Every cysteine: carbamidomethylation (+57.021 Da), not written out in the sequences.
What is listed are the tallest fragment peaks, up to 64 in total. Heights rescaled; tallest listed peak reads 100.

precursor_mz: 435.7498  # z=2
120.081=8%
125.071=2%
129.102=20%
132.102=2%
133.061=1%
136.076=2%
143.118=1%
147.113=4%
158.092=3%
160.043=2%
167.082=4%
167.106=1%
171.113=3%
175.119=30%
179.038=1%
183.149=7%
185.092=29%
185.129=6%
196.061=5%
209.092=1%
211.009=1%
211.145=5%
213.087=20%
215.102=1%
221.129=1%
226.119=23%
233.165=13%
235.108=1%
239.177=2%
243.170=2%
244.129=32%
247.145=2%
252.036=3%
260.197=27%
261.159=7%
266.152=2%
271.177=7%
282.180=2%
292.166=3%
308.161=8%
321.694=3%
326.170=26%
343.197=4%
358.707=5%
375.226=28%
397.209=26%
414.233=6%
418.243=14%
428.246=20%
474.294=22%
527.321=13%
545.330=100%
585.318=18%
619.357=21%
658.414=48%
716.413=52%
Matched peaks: {"132.102": "y1+", "260.197": "y2+", "375.226": "y3+", "474.294": "y4+", "545.330": "y5+", "658.414": "y6+", "213.087": "b2+", "326.170": "b3+", "397.209": "b4+", "243.170": "y2-NH3+", "527.321": "y5-H2O+", "308.161": "b3-H2O+", "185.092": "a2+", "143.118": "internal-AV-CO", "171.113": "internal-AV", "183.149": "internal-PL-CO", "185.129": "internal-LA", "211.145": "internal-PL", "215.102": "internal-VD", "244.129": "internal-DK", "282.180": "internal-PLA", "343.197": "internal-VDK", "414.233": "internal-AVDK"}
Peptide matches: {"DPLAVDKI": "99%"}
Modifications: none
Chemical formula: C39H67N9O13
Theoretical neutral mass: 869.4858 Da
Error: -0.9 ppm
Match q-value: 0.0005
Protein: Protein S100-A10 (S100A10, P60903)
Protein's organism: Homo sapiens
Precursor neutral mass: 869.485 Da
Cleavage: one end was not made by the enzyme

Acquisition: Species: Homo sapiens. The sample: clinical group: ovarian cancer metastasis; extract: ECM enrichment, urea solubilization, trypsin digest. Digestion: trypsin. The instrument in this experiment was Q Exactive.